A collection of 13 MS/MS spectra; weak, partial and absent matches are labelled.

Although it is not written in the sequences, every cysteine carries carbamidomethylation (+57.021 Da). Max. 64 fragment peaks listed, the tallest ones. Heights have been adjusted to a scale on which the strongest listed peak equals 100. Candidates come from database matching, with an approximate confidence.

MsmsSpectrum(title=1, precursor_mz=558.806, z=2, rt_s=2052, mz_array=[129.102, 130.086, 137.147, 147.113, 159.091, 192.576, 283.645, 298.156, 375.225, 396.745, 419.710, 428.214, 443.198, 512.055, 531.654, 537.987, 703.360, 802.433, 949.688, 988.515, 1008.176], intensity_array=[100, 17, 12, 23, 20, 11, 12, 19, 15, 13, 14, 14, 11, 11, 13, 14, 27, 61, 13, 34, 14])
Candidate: KWVAEQVEK (confident)
Assigned peaks: y1 (147.113), y3 (375.225), y6 (703.360), y7 (802.433), y8 (988.515), y1-H2O (129.102), y1-NH3 (130.086), b2-NH3 (298.156), int VAEQ (428.214), immonium W (159.091)

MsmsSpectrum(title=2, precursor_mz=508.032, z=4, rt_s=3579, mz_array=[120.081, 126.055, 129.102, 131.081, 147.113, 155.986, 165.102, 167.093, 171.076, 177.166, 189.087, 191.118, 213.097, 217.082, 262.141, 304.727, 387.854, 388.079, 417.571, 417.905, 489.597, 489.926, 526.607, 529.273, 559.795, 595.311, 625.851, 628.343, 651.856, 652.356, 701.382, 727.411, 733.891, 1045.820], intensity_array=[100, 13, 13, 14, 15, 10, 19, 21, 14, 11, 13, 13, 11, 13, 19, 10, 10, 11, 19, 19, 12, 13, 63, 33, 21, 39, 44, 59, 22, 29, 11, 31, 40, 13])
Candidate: SREGVVVLASTNRADVLDK (probable)
Assigned peaks: y1 (147.113), y2 (262.141), y10^2 (559.795), y11^2 (595.311), y12^2 (651.856), y13^2 (701.382), b5 (529.273), b6 (628.343), b7 (727.411), y1-H2O (129.102), y12^2 iso1 (652.356)

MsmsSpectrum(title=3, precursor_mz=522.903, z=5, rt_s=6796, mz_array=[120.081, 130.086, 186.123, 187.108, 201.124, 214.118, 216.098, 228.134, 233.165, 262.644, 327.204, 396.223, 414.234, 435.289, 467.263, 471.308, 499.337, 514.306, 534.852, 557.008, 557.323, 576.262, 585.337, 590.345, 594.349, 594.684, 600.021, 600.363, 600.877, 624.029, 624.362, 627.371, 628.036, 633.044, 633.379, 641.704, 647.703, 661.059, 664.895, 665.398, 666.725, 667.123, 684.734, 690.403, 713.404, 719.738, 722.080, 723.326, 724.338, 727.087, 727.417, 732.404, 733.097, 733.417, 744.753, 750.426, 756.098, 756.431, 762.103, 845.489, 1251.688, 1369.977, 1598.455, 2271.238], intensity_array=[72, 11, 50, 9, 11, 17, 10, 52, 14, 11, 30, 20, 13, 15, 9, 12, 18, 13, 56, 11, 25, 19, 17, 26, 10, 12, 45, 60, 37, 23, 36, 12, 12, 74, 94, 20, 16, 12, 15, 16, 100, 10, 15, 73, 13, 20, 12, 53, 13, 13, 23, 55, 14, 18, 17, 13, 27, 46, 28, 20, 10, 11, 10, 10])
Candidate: INVSQATVERALEMAAQRILIRK (confident)
Assigned peaks: y8^2 (499.337), y9^2 (534.852), y11^2 (664.895), y14^3 (557.008), y15^3 (600.021), y16^3 (633.044), y17^3 (666.725), y18^3 (690.403), y19^3 (733.097), y20^3 (762.103), b2 (228.134), b3 (327.204), b4 (414.234), b20^3 (732.404), y1-NH3 (130.086), b4-H2O (396.223), int NV-CO (186.123), int VS (187.108), int TV (201.124), int NV (214.118), int SQ (216.098), y16^3 iso1 (633.379), y11^2 iso1 (665.398)

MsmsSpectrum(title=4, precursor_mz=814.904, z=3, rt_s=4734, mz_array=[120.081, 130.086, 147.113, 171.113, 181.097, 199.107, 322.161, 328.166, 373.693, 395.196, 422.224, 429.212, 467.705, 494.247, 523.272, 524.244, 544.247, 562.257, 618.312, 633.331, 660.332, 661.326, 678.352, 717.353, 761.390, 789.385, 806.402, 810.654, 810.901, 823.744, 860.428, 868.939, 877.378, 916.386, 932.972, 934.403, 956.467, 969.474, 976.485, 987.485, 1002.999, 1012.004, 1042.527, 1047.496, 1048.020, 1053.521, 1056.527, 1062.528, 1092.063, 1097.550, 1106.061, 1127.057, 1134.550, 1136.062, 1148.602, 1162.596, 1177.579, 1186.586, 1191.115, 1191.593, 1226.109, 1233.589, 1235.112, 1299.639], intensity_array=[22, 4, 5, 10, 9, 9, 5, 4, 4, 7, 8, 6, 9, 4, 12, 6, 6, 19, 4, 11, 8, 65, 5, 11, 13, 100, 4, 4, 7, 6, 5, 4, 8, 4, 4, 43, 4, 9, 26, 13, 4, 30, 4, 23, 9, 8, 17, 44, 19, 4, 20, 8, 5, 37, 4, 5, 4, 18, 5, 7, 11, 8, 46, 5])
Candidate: not identified

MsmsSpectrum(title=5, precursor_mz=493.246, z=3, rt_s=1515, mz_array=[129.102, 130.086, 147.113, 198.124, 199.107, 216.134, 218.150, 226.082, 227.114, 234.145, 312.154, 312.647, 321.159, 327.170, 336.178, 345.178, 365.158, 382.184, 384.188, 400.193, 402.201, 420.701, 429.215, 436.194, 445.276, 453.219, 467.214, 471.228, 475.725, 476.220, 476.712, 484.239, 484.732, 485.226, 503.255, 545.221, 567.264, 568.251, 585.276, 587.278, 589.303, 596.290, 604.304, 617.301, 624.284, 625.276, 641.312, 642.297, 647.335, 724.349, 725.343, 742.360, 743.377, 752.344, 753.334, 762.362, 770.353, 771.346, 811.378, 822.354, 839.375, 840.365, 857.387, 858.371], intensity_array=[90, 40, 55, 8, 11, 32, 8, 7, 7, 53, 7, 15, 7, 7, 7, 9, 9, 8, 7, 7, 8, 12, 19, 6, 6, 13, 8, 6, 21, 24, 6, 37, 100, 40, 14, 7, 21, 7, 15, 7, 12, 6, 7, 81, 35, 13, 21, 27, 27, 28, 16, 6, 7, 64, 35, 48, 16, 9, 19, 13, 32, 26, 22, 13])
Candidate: SRTGTNVDSDNLAK (confident)
Assigned peaks: y1 (147.113), y2 (218.150), y4 (445.276), y6 (647.335), y7 (762.362), b5 (503.255), b6 (617.301), y1-H2O (129.102), y1-NH3 (130.086), b2-NH3 (227.114), a6 (589.303)

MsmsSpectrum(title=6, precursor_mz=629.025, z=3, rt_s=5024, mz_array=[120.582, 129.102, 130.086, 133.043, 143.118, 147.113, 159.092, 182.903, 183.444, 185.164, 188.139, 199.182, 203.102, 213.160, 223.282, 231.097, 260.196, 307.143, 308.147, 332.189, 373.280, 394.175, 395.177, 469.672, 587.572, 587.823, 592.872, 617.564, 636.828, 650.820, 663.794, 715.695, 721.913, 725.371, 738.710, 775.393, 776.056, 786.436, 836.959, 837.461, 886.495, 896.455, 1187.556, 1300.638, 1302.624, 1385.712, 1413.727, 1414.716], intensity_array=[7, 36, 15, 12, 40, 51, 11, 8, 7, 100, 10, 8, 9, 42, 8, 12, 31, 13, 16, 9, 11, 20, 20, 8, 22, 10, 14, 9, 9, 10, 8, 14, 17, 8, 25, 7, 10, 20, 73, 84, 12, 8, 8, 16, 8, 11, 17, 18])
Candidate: LVTEEEPTRSLSGLILK (confident)
Assigned peaks: y1 (147.113), y2 (260.196), y3 (373.280), y11^2 (592.872), y13^2 (721.913), y14^2 (786.436), y15^2 (836.959), y16^2 (886.495), b2 (213.160), y1-H2O (129.102), y1-NH3 (130.086), a2 (185.164), int TE-CO (203.102), int TE (231.097), y15^2 iso1 (837.461)

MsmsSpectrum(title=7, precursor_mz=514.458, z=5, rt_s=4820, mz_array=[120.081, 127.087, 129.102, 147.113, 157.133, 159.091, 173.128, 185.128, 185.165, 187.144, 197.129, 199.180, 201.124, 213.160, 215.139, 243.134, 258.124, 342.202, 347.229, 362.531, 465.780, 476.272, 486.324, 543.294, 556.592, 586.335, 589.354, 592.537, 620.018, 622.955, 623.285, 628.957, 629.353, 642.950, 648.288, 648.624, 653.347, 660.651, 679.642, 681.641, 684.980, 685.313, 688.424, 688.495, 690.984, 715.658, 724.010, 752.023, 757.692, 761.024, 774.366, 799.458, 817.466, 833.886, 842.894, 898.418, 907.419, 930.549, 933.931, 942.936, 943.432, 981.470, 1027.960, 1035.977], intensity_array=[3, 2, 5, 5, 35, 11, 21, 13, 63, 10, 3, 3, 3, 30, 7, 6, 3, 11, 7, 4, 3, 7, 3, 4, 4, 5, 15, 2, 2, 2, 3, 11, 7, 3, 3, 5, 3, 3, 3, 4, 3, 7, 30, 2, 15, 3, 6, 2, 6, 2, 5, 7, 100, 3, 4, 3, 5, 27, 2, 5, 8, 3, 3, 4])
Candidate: ALLTVWAEHMSEDCRRRFYK (confident)
Assigned peaks: y1 (147.113), y7^2 (543.294), y7^3 (362.531), y11^2 (774.366), y12^2 (842.894), y13^2 (907.419), y14^2 (942.936), y14^3 (628.957), y15^2 (1035.977), y15^3 (690.984), y16^3 (724.010), y17^3 (757.692), b2 (185.128), y1-H2O (129.102), y12-H2O^2 (833.886), y13-H2O^2 (898.418), y14-H2O^2 (933.931), a2 (157.133), immonium F (120.081), immonium W (159.091), y14^2 iso1 (943.432)

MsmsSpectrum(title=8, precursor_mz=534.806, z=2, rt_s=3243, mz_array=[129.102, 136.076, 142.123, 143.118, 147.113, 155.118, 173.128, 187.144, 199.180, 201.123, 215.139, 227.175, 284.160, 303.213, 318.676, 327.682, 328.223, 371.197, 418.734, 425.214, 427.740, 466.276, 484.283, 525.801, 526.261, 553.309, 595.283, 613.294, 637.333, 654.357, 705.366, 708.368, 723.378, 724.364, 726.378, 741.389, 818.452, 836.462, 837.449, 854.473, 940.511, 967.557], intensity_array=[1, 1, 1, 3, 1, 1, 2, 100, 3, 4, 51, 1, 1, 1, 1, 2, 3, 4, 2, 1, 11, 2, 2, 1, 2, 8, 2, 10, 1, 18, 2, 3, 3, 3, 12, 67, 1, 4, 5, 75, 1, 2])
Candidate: TLLSSTYKR (likely)
Assigned peaks: y2 (303.213), y3 (466.276), y5 (654.357), y5^2 (327.682), y6 (741.389), y6^2 (371.197), y7 (854.473), y7^2 (427.740), y8 (967.557), y8^2 (484.283), b2 (215.139), b3 (328.223), y5-NH3 (637.333), y5-H2O^2 (318.676), y6-H2O (723.378), y6-NH3 (724.364), y7-H2O (836.462), y7-NH3 (837.449), y7-H2O^2 (418.734), a2 (187.144), p-H2O^2 (525.801), int LS-CO (173.128), int LL-CO (199.180), int LS (201.123), int LL (227.175), immonium Y (136.076)

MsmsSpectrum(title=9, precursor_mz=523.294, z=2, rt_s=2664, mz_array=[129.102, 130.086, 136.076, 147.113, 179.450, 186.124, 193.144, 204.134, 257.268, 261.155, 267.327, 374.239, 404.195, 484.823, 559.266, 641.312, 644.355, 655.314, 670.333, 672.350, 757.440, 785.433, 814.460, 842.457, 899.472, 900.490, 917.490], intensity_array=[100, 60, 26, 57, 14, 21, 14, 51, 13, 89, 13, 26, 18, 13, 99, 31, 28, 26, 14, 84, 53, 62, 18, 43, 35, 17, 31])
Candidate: MRAAEILGGK (probable)
Assigned peaks: y1 (147.113), y2 (204.134), y3 (261.155), y4 (374.239), b5 (559.266), b6 (672.350), b7 (785.433), b8 (842.457), b9 (899.472), y1-H2O (129.102), y1-NH3 (130.086), y2-H2O (186.124), a6 (644.355), a7 (757.440), a8 (814.460)

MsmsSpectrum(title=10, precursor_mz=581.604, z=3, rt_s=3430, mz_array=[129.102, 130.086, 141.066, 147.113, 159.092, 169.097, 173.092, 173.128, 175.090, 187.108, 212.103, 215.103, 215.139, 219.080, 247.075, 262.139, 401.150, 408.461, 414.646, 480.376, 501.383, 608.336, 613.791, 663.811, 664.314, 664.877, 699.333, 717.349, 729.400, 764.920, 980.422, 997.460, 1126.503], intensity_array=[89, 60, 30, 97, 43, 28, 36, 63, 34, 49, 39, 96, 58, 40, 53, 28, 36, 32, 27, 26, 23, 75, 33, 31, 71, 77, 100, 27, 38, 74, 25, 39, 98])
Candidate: VDMATVESYREEADK (confident)
Assigned peaks: y1 (147.113), y2 (262.139), y8 (997.460), y9 (1126.503), y11^2 (663.811), y12^2 (699.333), b2 (215.103), y1-H2O (129.102), y1-NH3 (130.086), a2 (187.108)

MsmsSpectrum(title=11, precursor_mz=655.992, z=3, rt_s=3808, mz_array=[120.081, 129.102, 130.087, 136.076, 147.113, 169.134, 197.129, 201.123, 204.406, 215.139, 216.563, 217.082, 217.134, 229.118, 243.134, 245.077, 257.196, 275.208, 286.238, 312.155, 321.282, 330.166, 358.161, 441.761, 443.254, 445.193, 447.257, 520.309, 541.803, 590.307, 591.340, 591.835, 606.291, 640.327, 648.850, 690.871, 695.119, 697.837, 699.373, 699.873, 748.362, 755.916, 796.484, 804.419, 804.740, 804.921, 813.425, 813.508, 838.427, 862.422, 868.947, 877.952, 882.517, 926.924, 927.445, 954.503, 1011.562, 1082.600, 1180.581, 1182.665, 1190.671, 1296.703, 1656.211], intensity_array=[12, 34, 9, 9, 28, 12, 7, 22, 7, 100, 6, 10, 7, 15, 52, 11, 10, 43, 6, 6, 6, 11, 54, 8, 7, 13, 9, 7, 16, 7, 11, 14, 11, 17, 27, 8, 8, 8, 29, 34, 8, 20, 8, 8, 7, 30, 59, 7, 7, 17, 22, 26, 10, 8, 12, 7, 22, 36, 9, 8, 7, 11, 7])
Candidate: no confident match

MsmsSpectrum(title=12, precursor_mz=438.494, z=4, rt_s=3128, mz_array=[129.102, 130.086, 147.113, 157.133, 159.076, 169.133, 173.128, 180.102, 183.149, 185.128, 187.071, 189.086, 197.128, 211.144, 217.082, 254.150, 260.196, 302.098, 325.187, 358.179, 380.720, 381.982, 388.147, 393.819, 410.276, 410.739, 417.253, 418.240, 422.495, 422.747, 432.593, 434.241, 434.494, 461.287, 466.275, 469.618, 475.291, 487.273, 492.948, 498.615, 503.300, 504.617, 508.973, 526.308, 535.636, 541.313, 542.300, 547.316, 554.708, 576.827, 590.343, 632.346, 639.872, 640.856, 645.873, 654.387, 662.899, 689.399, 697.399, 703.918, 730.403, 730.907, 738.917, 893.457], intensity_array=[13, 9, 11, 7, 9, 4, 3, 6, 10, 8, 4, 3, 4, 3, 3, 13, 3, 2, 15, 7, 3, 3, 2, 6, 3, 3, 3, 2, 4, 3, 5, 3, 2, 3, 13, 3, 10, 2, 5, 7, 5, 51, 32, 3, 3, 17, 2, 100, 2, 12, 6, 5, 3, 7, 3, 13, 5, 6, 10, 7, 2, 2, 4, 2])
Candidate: none found

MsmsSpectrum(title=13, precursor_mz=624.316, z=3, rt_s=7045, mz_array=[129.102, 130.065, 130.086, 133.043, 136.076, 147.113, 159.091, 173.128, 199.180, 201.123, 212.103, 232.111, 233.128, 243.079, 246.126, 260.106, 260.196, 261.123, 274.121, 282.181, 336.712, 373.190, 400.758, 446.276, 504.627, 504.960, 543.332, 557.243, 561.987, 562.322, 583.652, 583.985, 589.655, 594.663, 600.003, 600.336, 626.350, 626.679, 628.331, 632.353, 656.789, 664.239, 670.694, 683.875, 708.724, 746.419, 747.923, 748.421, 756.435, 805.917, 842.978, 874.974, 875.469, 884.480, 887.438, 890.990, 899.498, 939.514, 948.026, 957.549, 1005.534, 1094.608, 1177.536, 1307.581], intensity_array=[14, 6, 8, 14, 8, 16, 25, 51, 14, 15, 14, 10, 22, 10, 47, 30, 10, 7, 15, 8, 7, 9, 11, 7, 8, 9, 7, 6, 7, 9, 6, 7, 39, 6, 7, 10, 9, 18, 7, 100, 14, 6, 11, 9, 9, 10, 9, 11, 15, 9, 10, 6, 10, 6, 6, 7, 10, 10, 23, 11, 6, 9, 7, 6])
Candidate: not identified

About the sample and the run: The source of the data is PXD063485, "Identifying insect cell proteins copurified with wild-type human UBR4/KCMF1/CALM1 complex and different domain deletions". The sample analysed here came from Trichoplusia ni. Sample details: strain: High Five cells; material: purified recombinant human UBR4/KCMF1/CALM1 complex with copurified insect proteins; extract: HisTrap affinity and size-exclusion purification. Enzymatic digestion was performed using trypsin. Precursors were fragmented using HCD; instrument: Orbitrap Exploris 480.